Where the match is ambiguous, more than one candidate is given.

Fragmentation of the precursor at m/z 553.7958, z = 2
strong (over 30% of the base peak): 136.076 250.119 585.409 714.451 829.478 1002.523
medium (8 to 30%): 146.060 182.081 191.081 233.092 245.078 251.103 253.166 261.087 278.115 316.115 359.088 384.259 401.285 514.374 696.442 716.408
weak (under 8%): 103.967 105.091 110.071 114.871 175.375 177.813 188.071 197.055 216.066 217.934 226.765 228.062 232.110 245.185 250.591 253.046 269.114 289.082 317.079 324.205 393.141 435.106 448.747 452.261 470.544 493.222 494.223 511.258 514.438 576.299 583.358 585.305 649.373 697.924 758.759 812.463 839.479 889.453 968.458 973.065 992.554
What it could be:
- NYDEALRLL (confidence 0.99)
Formula: C49H79N13O16
Theoretical neutral mass: 1105.5768 Da
Precursor error: +0.2 ppm
Backbone bonds with an ion: 7 of 8
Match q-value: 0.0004
Residues the ladder does not order: none
Peaks accounted for:
| m/z | ion |
|---|---|
| 136.076 | imm. Y |
| 245.078 | internal-DE |
| 245.185 | y2 |
| 250.119 | a2 |
| 261.087 | b2-NH3 |
| 278.115 | b2 |
| 316.115 | internal-DEA |
| 384.259 | y3-NH3 |
| 393.141 | b3 |
| 401.285 | y3 |
| 514.374 | y4 |
| 585.409 | y5 |
| 696.442 | y6-H2O |
| 714.451 | y6 |
| 812.463 | y7-NH3 |
| 829.478 | y7 |
| 992.554 | y8 |

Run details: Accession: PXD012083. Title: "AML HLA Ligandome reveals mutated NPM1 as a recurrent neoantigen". The sample is from Homo sapiens. Conditions of this sample: material: peripheral blood mononuclear cells; clinical group: acute myeloid leukemia; extract: HLA-bound peptides (immunoprecipitation). These are peptides measured without any protease digest. Note that fragmentation was by HCD.